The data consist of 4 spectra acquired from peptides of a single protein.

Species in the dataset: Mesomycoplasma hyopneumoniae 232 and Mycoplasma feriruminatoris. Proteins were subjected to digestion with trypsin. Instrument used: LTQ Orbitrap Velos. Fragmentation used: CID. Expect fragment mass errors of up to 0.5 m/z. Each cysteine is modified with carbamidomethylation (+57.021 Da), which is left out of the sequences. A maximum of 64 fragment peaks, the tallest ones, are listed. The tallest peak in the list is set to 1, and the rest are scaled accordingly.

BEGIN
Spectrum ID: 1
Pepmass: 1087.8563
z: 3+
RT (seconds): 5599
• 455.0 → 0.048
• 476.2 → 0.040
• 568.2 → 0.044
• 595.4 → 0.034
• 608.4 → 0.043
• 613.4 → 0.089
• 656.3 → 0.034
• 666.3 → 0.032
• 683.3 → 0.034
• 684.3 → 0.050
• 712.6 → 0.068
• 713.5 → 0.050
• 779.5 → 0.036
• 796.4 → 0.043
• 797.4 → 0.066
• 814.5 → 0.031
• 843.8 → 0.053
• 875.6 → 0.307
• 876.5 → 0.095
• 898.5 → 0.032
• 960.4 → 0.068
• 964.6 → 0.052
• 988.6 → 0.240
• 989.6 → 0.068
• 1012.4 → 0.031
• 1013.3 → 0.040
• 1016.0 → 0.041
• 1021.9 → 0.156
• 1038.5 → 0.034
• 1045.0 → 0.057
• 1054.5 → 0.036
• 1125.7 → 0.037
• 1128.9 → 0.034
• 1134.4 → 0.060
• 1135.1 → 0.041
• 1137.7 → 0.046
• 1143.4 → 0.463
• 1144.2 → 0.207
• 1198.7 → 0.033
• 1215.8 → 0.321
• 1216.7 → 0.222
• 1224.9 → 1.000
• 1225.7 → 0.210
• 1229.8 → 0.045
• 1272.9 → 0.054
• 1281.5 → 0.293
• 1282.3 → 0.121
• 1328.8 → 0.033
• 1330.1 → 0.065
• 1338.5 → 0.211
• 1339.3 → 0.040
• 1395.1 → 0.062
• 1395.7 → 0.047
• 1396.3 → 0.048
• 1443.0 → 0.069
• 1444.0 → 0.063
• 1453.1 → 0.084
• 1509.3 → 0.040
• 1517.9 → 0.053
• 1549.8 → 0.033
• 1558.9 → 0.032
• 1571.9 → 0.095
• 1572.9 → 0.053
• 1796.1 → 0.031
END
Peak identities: {"476.2": "y4", "613.4": "y5", "712.6": "y6", "875.6": "y7", "988.6": "y8", "1215.8": "y10", "608.4": "y10²⁺", "1328.8": "y11", "1443.0": "y12", "1571.9": "y13", "964.6": "y16²⁺", "1021.9": "y17²⁺", "1143.4": "y19²⁺", "1224.9": "y20²⁺", "1281.5": "y21²⁺", "1338.5": "y22²⁺", "1453.1": "y24²⁺", "814.5": "b7", "1137.7": "b19²⁺", "595.4": "y5-H2O", "1198.7": "y10-NH3", "683.3": "b6-H2O", "684.3": "b6-NH3", "796.4": "b7-H2O", "797.4": "b7-NH3", "960.4": "b8-NH3", "876.5": "y7 13C", "989.6": "y8 13C", "1216.7": "y10 13C", "1444.0": "y12 13C", "1572.9": "y13 13C"}
Rank 1: LDEDNNLYNENDQIENINLLYVHSIEK
Probability: 99%

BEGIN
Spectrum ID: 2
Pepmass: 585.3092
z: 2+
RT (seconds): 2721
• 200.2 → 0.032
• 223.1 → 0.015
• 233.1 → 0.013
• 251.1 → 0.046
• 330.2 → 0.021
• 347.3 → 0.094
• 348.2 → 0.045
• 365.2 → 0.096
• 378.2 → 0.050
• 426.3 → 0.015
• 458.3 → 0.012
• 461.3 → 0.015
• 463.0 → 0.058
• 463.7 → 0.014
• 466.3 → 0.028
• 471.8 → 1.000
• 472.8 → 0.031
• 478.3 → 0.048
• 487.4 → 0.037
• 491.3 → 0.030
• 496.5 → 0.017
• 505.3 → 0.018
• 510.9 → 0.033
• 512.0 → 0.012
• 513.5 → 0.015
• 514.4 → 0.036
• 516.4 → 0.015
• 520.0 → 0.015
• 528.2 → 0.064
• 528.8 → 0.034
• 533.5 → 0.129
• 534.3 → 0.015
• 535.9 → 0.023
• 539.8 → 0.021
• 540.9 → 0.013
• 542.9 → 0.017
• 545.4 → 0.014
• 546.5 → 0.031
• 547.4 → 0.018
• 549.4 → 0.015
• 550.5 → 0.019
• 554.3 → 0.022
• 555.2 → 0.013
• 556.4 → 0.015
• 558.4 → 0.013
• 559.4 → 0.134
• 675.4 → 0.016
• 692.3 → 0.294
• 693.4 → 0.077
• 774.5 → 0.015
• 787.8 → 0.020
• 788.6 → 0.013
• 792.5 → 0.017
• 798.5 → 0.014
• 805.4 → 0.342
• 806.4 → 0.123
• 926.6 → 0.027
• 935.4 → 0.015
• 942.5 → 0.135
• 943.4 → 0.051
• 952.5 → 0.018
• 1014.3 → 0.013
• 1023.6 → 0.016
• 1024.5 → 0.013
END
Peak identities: {"378.2": "y3", "491.3": "y4", "692.3": "y6", "805.4": "y7", "942.5": "y8", "471.8": "y8²⁺", "365.2": "b3", "478.3": "b4", "347.3": "b3-H2O", "693.4": "y6 13C", "806.4": "y7 13C", "943.4": "y8 13C"}
Rank 1: NLHLNSLCAK
Probability: 99%

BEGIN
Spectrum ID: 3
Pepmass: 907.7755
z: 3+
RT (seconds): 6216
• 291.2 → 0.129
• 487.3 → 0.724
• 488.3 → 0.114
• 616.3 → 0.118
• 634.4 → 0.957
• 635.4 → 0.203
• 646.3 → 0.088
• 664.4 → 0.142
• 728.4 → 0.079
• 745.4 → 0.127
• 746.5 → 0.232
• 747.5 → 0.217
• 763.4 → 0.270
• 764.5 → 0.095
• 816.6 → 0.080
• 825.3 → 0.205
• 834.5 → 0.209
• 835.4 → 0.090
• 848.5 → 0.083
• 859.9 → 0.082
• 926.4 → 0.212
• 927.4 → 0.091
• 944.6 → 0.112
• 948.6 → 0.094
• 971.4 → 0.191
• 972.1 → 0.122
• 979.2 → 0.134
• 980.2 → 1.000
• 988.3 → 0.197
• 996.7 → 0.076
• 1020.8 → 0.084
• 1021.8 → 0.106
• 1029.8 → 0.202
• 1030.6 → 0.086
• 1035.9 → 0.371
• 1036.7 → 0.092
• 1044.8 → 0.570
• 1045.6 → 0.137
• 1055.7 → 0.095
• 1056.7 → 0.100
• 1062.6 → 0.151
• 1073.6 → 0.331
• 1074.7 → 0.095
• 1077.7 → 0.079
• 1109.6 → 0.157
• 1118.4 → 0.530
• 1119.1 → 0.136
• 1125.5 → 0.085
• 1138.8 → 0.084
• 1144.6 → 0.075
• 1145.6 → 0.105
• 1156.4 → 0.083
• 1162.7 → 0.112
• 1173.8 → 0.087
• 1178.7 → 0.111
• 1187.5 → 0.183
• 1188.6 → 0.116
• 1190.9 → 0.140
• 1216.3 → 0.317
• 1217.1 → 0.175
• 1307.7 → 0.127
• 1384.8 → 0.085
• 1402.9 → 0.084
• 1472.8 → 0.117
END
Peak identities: {"291.2": "y3", "487.3": "y5", "634.4": "y6", "834.5": "y8", "948.6": "y9", "1062.6": "y10", "825.3": "y15²⁺", "980.2": "y17²⁺", "1029.8": "y18²⁺", "1187.5": "y21²⁺", "664.4": "b6", "763.4": "b7", "926.4": "b8", "1073.6": "b9", "944.6": "b16²⁺", "988.3": "b17²⁺", "1044.8": "b18²⁺", "1118.4": "b19²⁺", "1216.3": "b21²⁺", "646.3": "b6-H2O", "745.4": "b7-H2O", "979.2": "b17-H2O²⁺", "1035.9": "b18-H2O²⁺", "488.3": "y5 13C", "635.4": "y6 13C", "764.5": "b7 13C", "835.4": "y8 13C", "927.4": "b8 13C", "1074.7": "b9 13C"}
Rank 1: NSFSEVVYFDTLEQNNSIFPVGSK
Probability: 99%

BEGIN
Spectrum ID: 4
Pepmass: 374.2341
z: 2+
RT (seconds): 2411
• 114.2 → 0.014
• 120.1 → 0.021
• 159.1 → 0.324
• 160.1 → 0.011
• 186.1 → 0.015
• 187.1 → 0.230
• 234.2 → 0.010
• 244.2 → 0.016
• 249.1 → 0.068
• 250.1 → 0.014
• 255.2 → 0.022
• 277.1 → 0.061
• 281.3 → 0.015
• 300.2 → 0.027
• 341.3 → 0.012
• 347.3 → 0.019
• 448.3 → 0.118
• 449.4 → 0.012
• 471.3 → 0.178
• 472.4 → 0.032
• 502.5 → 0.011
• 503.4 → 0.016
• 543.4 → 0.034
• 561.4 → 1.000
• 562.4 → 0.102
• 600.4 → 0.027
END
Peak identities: {"234.2": "y2", "347.3": "y3", "448.3": "y4", "561.4": "y5", "187.1": "b2", "300.2": "b3", "543.4": "y5-H2O", "159.1": "a2", "449.4": "y4 13C", "562.4": "y5 13C"}
Rank 1: SVLTISK
Probability: 98%

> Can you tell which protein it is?
Transcriptional regulator (mhp101, Q601V0, Mesomycoplasma hyopneumoniae).

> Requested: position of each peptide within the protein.
SVLTISK (2-8), LDEDNNLYNENDQIENINLLYVHSIEK (74-100), NLHLNSLCAK (144-153), NSFSEVVYFDTLEQNNSIFPVGSK (208-231).

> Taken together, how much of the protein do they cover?
25% (68 of 271 residues).